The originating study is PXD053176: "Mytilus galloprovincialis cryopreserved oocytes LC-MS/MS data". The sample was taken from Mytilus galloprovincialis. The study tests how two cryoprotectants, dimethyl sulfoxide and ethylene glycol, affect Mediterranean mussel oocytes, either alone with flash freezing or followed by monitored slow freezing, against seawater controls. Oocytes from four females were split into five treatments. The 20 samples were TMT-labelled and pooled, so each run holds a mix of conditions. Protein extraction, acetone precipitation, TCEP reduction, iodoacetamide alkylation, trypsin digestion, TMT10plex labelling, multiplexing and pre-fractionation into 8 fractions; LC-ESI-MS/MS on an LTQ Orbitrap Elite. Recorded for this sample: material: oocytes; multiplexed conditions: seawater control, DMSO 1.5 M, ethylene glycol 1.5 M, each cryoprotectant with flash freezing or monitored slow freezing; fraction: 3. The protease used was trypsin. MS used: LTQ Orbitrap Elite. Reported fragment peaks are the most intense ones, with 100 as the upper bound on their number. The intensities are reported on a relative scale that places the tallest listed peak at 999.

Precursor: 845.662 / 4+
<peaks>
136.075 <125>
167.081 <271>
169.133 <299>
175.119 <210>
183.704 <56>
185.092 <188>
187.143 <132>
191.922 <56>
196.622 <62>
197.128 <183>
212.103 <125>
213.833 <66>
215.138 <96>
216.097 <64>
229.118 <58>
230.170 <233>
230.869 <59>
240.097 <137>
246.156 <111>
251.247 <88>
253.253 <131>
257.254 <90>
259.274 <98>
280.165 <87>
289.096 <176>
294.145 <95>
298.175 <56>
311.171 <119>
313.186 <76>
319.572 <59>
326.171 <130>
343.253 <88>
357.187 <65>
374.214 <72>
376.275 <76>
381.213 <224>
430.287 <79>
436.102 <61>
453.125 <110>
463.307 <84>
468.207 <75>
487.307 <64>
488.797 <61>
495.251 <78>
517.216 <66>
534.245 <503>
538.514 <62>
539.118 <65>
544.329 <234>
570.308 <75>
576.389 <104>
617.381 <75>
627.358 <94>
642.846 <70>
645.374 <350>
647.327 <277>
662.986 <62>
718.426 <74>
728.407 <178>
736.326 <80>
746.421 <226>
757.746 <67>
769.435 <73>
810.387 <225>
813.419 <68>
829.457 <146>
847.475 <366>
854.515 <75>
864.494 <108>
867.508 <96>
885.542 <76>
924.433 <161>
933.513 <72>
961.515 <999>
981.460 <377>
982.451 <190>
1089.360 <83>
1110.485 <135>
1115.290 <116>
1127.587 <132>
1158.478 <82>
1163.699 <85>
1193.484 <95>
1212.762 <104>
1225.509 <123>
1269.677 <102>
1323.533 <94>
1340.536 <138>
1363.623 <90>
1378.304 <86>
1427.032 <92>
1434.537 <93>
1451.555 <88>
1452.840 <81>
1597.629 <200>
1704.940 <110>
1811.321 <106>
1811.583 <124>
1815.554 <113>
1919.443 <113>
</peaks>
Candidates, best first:
1) [TMT6plex]-LSGGTTTNPSLTINPVEQDDEGNYIC[Carbamidomethyl]QAR | 0.99
PTMs: a TMT 6/10/11-plex tag on the N-terminus and carbamidomethylation on C26
Chemical formula: C138[13C]4H228N39[15N]O53S
Intensity explained: 63%
Bonds covered: 20 of 28
Protein: Hemicentin (MGAL_10B047027, A0A8B6FU41)
Location: 2207-2235
Organism: Mytilus galloprovincialis
Neutral mass: 3378.619 Da
Explained peaks: 961.515 b8 | 534.245 y4 | 981.460 y8 | 847.475 b7 | 645.374 b5 | 169.133 PV-CO internal | 647.327 y5 | 167.081 PS-H2O internal | 544.329 b4 | 230.170 tag ion | 746.421 b6 | 810.387 y6 | 175.119 y1 | 1597.629 y13 | 185.092 PS internal | 197.128 PV internal | 728.407 b6-H2O | 289.096 C[Carbamidomethyl]Q internal | 924.433 y7 | 829.457 b7-H2O | 1340.536 y11 | 1110.485 y9 | 187.143 LT-CO internal | 1127.587 b10-H2O | 326.171 PVE internal | 136.075 immonium Y | 212.103 NP internal | 1225.509 y10 | 311.171 NPV internal | 246.156 y2 | 215.138 LT internal | 1323.533 y11-NH3 | 627.358 b5-H2O | 343.253 b1 | 280.165 PSL-H2O internal | 430.287 b2 | 617.381 a5 | 718.426 a6 | 933.513 a8 | 374.214 y3 | 517.216 y4-NH3 | 357.187 y3-NH3 | 487.307 b3 | 216.097 TN internal | 229.118 VE internal | 298.175 PSL internal